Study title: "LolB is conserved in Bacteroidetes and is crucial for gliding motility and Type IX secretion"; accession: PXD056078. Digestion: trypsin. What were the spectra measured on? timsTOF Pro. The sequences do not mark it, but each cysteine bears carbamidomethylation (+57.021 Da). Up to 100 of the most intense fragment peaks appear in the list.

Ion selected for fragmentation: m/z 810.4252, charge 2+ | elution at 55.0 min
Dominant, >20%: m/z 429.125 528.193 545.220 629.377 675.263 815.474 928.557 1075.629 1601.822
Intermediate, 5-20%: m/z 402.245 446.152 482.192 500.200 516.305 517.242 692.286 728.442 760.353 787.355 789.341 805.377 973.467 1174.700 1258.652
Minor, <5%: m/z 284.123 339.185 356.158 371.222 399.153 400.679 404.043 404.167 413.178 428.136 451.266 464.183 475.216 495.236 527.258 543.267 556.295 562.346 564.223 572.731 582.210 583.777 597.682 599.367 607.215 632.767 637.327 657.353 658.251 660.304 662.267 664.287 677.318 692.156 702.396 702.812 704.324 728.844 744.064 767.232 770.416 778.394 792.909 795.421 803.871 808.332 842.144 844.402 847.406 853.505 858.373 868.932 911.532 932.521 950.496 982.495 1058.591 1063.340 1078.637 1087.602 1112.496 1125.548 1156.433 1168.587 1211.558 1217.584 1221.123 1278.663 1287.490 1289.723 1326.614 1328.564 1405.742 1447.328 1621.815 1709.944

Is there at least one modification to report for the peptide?
No, there is none to report.

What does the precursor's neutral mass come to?
Applying (m/z − 1.00728) × 2 yields 1618.836 Da.

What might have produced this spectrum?
QSDDVFISVLNNLR (prob. 99%)

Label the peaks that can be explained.
402.245 is y(3); 629.377 is y(5); 728.442 is y(6); 815.474 is y(7); 928.557 is y(8); 1075.629 is y(9); 1174.700 is y(10); 1289.723 is y(11); 446.152 is b(4); 545.220 is b(5); 692.286 is b(6); 805.377 is b(7); 911.532 is y(8)-NH3; 1058.591 is y(9)-NH3; 428.136 is b(4)-H2O; 429.125 is b(4)-NH3; 528.193 is b(5)-NH3; 675.263 is b(6)-NH3; 787.355 is b(7)-H2O; 973.467 is b(9)-H2O